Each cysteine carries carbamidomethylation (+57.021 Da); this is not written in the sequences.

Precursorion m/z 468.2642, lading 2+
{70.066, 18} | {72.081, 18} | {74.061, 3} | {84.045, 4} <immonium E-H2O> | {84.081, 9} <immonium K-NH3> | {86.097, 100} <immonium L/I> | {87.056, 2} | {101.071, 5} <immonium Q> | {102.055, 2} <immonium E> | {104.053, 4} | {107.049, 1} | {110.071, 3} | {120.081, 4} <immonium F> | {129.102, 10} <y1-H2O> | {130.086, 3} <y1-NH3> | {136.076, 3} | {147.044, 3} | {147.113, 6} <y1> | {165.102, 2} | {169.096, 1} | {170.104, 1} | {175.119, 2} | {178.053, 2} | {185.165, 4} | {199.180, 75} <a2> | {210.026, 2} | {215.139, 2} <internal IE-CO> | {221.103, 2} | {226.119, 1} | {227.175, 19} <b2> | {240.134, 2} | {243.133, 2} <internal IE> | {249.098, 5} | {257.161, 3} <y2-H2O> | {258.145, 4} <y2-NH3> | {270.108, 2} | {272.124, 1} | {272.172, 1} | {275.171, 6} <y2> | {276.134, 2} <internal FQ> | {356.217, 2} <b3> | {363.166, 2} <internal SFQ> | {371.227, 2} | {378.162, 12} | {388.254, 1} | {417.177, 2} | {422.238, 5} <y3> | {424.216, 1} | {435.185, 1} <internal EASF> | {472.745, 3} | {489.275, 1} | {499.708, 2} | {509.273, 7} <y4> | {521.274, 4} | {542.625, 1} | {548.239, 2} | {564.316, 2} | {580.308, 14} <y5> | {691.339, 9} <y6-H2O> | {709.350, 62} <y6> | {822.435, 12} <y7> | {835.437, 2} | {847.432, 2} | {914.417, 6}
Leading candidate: LIEASFQK (0.99)
Mods: none
Formula: C43H70N10O13
Calculated mass: 934.5124 Da
Precursor error: +1.6 ppm
Neutral mass: 934.514 Da

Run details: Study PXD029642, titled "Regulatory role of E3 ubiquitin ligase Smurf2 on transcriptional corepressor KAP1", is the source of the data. In terms of species, the sample is from Homo sapiens. Conditions of this sample: strain: HEK293T; material: cells; genotype: FLAG-KAP1 overexpression. Protein digestion was performed with trypsin. Instrument and fragmentation method: Q Exactive, HCD.